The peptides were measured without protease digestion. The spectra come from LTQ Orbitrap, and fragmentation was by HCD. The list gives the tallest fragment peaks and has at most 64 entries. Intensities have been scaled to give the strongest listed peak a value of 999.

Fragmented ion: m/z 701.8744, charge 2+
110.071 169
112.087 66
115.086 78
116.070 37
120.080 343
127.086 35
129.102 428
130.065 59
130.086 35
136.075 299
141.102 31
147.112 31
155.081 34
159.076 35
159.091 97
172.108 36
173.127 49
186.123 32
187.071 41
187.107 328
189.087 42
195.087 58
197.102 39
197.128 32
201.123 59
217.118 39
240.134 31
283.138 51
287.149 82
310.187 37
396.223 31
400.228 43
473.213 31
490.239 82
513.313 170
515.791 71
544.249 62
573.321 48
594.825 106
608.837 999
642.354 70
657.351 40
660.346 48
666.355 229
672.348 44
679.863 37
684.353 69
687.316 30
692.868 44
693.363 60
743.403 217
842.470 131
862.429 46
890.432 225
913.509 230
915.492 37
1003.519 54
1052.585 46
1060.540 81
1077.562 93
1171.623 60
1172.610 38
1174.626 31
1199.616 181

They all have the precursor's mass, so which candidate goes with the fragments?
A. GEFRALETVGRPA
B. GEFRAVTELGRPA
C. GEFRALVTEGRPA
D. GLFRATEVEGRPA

B
In terms of matched b and y ions, the counts are 10 for A, 15 for B, 10 for C and 5 for D.

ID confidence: very strong
Peak labels: immonium R-NH3 = 112.087; immonium F = 120.080; a(2) = 159.076; int VT-CO = 173.127; b(2) = 187.071; y(2) = 187.107; int VT = 201.123; y(4) = 400.228; b(4)-NH3 = 473.213; b(4) = 490.239; y(5) = 513.313; b(5)-NH3 = 544.249; y(11)++ = 608.837; y(6) = 642.354; b(12)++ = 657.351; b(6) = 660.346; precursor-H2O++ = 692.868; precursor-NH3++ = 693.363; y(7) = 743.403; y(8) = 842.470; b(8) = 890.432; y(9) = 913.509; b(9) = 1003.519; y(10)-NH3 = 1052.585; b(10) = 1060.540; b(11)-NH3 = 1199.616